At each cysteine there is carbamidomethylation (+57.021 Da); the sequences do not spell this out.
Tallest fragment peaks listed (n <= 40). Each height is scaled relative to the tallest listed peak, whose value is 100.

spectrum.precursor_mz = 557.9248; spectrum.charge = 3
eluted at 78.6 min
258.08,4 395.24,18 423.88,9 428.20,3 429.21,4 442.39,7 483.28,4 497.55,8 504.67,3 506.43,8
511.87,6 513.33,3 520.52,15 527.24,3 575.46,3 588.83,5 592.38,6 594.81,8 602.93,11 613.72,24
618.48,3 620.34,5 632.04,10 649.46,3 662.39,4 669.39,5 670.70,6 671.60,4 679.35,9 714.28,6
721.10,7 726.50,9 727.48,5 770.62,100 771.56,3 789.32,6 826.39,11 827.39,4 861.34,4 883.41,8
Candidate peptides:
* DYRIMFGPDKCGVN 0.90
Calculated monoisotopic mass: 1670.7545 Da
Precursor mass error: -1.2 ppm
Bond coverage: 5 of 13
Species: Schizosaccharomyces pombe
Order taken from the database: D1-M5, P8-G12
Fragment annotation: 789.32 -> y7, 395.24 -> y7++, 423.88 -> y8++, 679.35 -> b5, 826.39 -> b6, 883.41 -> b7, 442.39 -> b7++, 721.10 -> b12++, 770.62 -> b13++, 662.39 -> b5-NH3, 827.39 -> b6 M+1

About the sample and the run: Species of origin: Schizosaccharomyces pombe OY26. The study compares proteases alternative to trypsin (elastase, AspN, GluC, chymotrypsin, proteinase K), alone or in sequential digestion with trypsin, for protein identification and sequence coverage in fission yeast whole cell lysates. The runs deposited here are replicate digests of one lysate with AspN or GluC. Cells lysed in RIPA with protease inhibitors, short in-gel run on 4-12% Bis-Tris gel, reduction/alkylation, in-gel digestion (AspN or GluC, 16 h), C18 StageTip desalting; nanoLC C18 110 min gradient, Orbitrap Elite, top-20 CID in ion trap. Recorded for this sample: strain: oy26; material: whole cell lysate; extract: in-gel digest with AspN. The protein sample was treated with Asp-N for digestion. MS2 spectra: CID, acquired on LTQ Orbitrap Elite. Fragment tolerance: 0.5 m/z.